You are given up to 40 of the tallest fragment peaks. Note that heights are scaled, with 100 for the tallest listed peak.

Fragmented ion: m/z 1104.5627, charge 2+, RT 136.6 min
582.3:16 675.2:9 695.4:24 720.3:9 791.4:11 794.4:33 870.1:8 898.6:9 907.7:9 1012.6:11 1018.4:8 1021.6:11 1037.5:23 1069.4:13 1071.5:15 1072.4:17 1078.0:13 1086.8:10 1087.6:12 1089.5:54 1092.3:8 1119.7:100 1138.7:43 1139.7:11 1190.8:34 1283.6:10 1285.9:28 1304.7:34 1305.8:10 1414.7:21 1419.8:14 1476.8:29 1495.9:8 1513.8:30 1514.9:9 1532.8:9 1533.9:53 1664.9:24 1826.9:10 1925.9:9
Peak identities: 582.3 y5 | 695.4 y6 | 794.4 y7 | 898.6 y17(2+) | 907.7 y8 | 1012.6 y19(2+) | 1018.4 b10 | 1071.5 b11-H2O | 1072.4 b11-NH3 | 1089.5 b11 | 1119.7 y10 | 1190.8 y11 | 1283.6 b13-H2O | 1304.7 y12 | 1305.8 y12 isotope | 1414.7 b14 | 1419.8 y13 | 1476.8 y14 | 1495.9 b15-H2O | 1513.8 b15 | 1514.9 b15 isotope | 1533.9 y15 | 1664.9 y16 | 1826.9 b18 | 1925.9 b19
Likeliest peptide: LAIDMMGGDNAPDIVLEAVQK(+8.01)
Reliability: 99%
Modified residues: a heavy SILAC label on K21 | Intensity explained: 73% | Bond coverage: 15 of 20 | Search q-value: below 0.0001 | Protein's organism: Staphylococcus aureus | Order not shown by the fragments: L1-A2, I3-D4, P12-D13, E17-A18, Q20-K21

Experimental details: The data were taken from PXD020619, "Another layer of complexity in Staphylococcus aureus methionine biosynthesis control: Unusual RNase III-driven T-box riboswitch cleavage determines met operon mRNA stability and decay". The origin of the sample is Staphylococcus aureus subsp. aureus str. Newman. Proteolytic enzyme: trypsin. Frag. method: CID. MS2 resolution: low (0.5 m/z tolerance).